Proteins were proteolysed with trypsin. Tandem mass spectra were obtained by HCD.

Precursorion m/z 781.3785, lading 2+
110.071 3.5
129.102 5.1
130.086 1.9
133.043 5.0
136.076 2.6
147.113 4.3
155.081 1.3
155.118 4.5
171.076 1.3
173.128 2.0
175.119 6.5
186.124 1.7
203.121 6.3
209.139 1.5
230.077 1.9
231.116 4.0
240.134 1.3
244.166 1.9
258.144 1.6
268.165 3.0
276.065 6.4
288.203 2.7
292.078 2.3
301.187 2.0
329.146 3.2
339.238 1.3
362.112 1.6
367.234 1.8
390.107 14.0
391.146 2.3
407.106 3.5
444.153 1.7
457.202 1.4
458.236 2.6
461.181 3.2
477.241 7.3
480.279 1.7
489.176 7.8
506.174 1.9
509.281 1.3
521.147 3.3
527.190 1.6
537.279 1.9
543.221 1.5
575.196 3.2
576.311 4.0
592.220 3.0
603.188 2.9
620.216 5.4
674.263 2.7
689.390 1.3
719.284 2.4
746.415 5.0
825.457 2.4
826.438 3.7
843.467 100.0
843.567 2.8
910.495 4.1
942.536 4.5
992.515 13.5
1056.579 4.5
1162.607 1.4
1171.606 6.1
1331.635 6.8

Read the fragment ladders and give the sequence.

For the precursor at m/z 781.3785 in charge state 2+, the neutral mass is 1560.742 Da.

y series read C-terminus first; origin at water plus a proton (19.018):
y1 175.119: +156.101 = R
y 477.241: +302.122 = a stretch that the mass alone does not identify
y 576.311: +99.070 = V
y 689.390: +113.079 = L/I
y 746.415: +57.025 = G
y 843.467: +97.052 = P
y 942.536: +99.069 = V
y 1056.579: +114.043 = N
y 1171.606: +115.027 = D
y 1331.635: +160.029 = C(+57.02)
MH+ exceeds the last y ion by 230.11, corresponding to tentatively M + V, order unknown

b ions: N-terminus first, starting mass one proton (1.007):
b2 231.116: +230.109 = tentatively E + T, or M + V, order unknown
b3 391.146: +160.030 = C(+57.02)
b4 506.174: +115.028 = D
b5 620.216: +114.042 = N
b6 719.284: +99.068 = V

From these steps alone: {230.109}C(+57.02)DNVPGLV{302.122}R. Each L may be isoleucine.

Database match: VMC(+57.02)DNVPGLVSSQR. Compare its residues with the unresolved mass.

Gap 230.109 -> VM (230.109)
Gap 302.122 -> SSQ (302.123)
Its calculated mass is 1560.739 Da, and the precursor gives 1560.742.

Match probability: 99%
Labelled peaks: 133.04 [Imm-C(cam)], 155.08 [internal-PG], 175.12 [y1], 203.12 [a2], 230.08 [internal-DN], 231.12 [b2], 268.17 [internal-PGL], 276.07 [internal-C(+57.02)D], 292.08 [internal-MC(+57.02)], 329.15 [internal-DNV], 367.23 [internal-VPGL], 390.11 [internal-C(+57.02)DN], 391.15 [b3], 407.11 [internal-MC(+57.02)D], 477.24 [y4], 489.18 [internal-C(+57.02)DNV], 506.17 [b4], 521.15 [internal-MC(+57.02)DN], 576.31 [y5], 592.22 [a5], 603.19 [b5-NH3], 620.22 [b5], 689.39 [y6], 719.28 [b6], 746.42 [y7], 825.46 [y8-H2O], 826.44 [y8-NH3], 843.47 [y8], 942.54 [y9], 1056.58 [y10], 1171.61 [y11], 1331.64 [y12]